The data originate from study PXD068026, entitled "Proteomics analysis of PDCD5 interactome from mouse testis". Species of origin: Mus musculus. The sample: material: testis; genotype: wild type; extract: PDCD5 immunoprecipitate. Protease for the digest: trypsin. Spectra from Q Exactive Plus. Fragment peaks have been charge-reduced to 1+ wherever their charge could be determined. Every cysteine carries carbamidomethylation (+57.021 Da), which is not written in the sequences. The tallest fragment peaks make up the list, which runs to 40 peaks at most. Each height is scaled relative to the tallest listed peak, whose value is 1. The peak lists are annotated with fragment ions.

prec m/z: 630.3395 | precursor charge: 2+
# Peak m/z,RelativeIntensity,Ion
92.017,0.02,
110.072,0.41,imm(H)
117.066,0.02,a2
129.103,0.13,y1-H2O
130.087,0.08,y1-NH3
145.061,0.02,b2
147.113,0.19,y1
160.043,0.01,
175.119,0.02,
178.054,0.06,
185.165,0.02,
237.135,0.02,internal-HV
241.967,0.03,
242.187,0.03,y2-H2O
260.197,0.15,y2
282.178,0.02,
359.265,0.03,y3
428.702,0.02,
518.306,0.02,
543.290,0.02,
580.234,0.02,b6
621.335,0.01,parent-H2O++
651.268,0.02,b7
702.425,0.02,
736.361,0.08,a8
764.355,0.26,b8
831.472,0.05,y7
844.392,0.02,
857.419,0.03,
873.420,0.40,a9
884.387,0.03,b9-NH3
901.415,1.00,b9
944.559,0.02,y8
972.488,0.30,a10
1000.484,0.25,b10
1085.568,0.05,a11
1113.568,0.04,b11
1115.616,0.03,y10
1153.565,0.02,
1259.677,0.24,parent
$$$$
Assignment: GSGNLEAIHVIK + a sodium ion in place of a proton (+21.982 Da) (site open)
P(correct): 90%
Protein: T-complex protein 1 subunit beta (Cct2, P80314)
Position in protein: 192-203
Organism: Mus musculus
Precursor neutral mass: 1258.664 Da